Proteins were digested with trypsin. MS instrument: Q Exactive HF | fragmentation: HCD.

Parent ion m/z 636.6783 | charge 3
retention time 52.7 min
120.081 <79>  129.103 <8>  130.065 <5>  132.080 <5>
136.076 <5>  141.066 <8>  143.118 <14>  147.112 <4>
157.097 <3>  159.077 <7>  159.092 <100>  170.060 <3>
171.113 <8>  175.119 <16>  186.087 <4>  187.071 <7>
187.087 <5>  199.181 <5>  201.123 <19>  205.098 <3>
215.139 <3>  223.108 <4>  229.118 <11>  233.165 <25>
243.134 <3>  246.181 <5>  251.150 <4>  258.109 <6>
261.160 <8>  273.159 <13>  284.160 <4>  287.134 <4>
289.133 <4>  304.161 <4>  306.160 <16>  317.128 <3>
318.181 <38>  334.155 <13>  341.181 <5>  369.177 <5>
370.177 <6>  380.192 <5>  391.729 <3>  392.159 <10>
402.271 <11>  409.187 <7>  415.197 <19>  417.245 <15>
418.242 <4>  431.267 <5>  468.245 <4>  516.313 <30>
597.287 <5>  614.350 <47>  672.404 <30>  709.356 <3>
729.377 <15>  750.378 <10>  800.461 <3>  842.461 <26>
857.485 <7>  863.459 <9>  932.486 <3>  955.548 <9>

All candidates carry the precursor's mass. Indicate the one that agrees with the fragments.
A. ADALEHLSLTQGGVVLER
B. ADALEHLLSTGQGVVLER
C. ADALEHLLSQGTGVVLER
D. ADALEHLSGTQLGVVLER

B, which is ADALEHLLSTGQGVVLER. Matches (b and y ions) = 9 for A, 11 for B, 9 for C and 8 for D.

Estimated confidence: confident
Annotation: 159.077: a2; 175.119: y1; 187.071: b2; 258.109: b3; 287.134: y2-NH3; 304.161: y2; 391.729: y7-H2O 2+; 417.245: y3; 516.313: y4; 672.404: y6; 750.378: b7; 800.461: y7; 857.485: y8; 863.459: b8; 932.486: b9-H2O